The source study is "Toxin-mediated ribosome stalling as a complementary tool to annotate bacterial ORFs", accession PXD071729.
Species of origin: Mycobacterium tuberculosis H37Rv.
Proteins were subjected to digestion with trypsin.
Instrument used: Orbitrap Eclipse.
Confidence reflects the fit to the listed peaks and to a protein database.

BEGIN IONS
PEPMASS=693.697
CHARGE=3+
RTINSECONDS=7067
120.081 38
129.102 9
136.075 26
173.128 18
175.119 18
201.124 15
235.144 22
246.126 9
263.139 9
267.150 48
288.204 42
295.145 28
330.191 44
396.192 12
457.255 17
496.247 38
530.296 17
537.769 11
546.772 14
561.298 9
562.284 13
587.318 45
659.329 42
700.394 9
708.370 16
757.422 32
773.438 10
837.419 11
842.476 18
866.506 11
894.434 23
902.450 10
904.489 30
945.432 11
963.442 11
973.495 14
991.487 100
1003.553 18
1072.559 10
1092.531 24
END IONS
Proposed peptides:
1. YVDAIDANTIVFGIGPAGTGK (90%)
Modified residues: none | Molecular formula: C94H147N23O30 | Bonds covered: 9 of 20 | Taxon: Mycobacterium tuberculosis | Neutral mass: 2078.069 Da | Stretches of unproven order: Y1-V2, D3-I5, D6-T9, P16-K21
Labelled peaks: y6 at 530.296, y7 at 587.318, y8 at 700.394, y9 at 757.422, y10 at 904.489, y11 at 1003.553, b2 at 263.139, b5 at 562.284, b9 at 963.442, y1-18 at 129.102, b9-18 at 945.432, a2 at 235.144, immonium F at 120.081, immonium Y at 136.075
Further peaks fit a co-eluting peptide: FFTPGEFSADLR/2 at m/z 693.84, with y1 at 175.119, y2 at 288.204, b2 at 295.145, b3 at 396.192, y5 at 561.298, y6 at 708.370, y8 at 894.434, y9 at 991.487, y10 at 1092.531